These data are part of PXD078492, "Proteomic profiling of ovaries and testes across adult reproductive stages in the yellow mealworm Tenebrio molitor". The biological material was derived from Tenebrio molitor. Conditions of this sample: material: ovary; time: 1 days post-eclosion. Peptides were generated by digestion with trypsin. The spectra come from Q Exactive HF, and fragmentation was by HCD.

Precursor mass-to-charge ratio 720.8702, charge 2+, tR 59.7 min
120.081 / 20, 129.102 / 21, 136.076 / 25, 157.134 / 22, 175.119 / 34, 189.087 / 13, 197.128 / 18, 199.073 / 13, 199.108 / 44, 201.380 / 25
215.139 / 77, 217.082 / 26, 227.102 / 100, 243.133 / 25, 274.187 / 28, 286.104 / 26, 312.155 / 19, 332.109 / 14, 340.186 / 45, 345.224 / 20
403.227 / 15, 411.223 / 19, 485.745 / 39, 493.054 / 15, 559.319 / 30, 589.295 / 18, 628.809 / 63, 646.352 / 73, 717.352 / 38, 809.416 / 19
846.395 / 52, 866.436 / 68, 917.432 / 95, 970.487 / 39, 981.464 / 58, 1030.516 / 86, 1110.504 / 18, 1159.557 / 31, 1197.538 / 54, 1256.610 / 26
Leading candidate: LAPELAEQEDVAR, confident
Modifications: none
Molecular formula: C61H101N17O23
Theoretical neutral mass: 1439.7256 Da
Precursor mass error: +0.2 ppm
Explained intensity: 37%
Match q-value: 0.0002
Precursor neutral mass: 1439.726 Da
Peak identities: 157.134 a2, 175.119 y1, 340.186 PEL internal, 345.224 y3, 411.223 b4, 589.295 y5, 628.809 y11(2+), 717.352 y6, 846.395 y7, 917.432 y8, 1030.516 y9, 1159.557 y10, 1256.610 y11
Another precursor seems to contribute: ELSEDGYSGVEVR (2+, m/z 720.34): 243.133 b2, 274.187 y2, 403.227 y3, 559.319 y5, 646.352 y6, 809.416 y7, 866.436 y8, 981.464 y9, 1110.504 y10, 1197.538 y11